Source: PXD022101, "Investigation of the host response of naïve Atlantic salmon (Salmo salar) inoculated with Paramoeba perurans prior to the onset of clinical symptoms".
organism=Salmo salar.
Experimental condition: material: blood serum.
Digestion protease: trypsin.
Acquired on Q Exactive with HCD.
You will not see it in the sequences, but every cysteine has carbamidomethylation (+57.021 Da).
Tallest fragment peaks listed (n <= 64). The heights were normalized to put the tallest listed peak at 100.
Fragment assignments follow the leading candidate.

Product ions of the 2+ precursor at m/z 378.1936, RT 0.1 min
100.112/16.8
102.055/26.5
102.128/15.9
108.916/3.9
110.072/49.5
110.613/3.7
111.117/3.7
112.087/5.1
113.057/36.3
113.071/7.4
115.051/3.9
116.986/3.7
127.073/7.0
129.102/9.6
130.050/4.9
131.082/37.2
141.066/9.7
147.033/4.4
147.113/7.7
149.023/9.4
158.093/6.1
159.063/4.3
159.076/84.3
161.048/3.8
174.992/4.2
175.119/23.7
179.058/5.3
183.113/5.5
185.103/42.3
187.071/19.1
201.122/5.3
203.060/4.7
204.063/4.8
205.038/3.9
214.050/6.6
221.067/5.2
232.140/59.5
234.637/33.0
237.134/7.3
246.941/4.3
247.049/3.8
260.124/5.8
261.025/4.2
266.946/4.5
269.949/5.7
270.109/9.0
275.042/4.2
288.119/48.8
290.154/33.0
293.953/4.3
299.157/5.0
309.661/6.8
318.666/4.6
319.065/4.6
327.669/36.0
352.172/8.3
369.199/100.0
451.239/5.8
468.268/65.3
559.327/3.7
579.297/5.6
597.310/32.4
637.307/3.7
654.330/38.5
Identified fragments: 102.055 = imm. E, 110.072 = imm. H, 112.087 = imm. R-NH3, 131.082 = a2+, 141.066 = b2-H2O+, 158.093 = y1-NH3+, 159.076 = b2+, 175.119 = y1+, 187.071 = internal GE, 232.140 = y2+, 234.637 = y4++, 237.134 = internal VH, 260.124 = a3+, 270.109 = b3-H2O+, 288.119 = b3+, 290.154 = y5-H2O++, 299.157 = y5++, 318.666 = y6-H2O++, 327.669 = y6++, 352.172 = y3-NH3+, 369.199 = y3+, 451.239 = y4-NH3+, 468.268 = y4+, 579.297 = y5-H2O+, 597.310 = y5+, 637.307 = y6-NH3+, 654.330 = y6+
Peptide: TGEVHGR
Assignment confidence: very high
Other possibilities: none in contention
Chemical formula: C30H50N12O11 | Calculated monoisotopic mass: 754.3722 Da | Cleavages seen: 6 of 6 | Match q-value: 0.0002 | Neutral mass: 754.373 Da | Residues whose order the peaks leave open: none